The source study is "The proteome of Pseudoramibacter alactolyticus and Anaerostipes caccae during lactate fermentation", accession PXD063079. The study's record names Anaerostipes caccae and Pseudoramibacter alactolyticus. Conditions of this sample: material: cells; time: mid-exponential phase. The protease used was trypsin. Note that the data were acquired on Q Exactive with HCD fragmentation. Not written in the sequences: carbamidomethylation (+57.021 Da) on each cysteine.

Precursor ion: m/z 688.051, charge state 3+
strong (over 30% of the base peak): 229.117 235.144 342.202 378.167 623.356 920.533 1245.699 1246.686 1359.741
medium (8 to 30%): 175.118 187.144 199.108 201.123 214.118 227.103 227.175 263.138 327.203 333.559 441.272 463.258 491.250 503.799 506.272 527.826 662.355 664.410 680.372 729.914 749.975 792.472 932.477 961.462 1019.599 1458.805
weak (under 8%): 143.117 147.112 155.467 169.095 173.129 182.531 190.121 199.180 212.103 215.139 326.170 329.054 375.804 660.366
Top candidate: no confident match
Precursor neutral mass: 2061.131 Da